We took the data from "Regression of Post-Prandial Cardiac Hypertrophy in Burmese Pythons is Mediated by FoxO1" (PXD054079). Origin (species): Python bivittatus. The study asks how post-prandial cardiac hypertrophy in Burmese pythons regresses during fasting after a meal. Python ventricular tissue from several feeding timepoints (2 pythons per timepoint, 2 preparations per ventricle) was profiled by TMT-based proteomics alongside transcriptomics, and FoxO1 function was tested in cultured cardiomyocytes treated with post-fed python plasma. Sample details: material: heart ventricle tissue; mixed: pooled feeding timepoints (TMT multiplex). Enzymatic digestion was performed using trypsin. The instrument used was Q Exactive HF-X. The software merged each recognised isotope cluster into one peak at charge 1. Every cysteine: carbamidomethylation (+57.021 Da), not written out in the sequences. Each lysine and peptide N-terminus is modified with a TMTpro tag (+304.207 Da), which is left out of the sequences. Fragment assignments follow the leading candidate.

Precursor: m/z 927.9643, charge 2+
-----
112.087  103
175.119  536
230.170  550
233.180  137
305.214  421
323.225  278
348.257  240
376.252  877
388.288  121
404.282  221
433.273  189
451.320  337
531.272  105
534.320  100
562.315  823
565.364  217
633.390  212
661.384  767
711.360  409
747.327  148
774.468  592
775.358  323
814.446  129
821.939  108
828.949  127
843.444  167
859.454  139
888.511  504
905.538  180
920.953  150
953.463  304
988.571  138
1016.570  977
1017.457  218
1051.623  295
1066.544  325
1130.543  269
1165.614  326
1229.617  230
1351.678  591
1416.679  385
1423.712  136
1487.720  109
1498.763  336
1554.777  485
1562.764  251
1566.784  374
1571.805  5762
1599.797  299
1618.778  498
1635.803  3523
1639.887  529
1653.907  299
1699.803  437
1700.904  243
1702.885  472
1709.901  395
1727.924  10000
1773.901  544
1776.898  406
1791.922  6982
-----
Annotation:
112.09	R-NH3 immonium
175.12	y(1)
305.21	tag ion
348.26	a(1)
376.25	b(1)
433.27	b(2)
531.27	y(5)-CH4SO
534.32	a(3)
562.32	b(3)
633.39	a(4)
661.38	b(4)
774.47	b(5)
775.36	y(7)-CH4SO
888.51	b(6)
988.57	a(7)
1016.57	b(7)
1017.46	y(9)-CH4SO
1130.54	y(10)-CH4SO
1229.62	y(11)-CH4SO
Hits:
1) AGEVLNQPM(ox)MM(ox)AAR [35%]
2) AGEVLNQPM(ox)M(ox)MAAR [30%]
3) AGEVLNQPMM(ox)M(ox)AAR [25%]
From protein: Vinculin (VCL, A0A9F2N7E9)
Species: Python bivittatus
Measured neutral mass: 1853.914 Da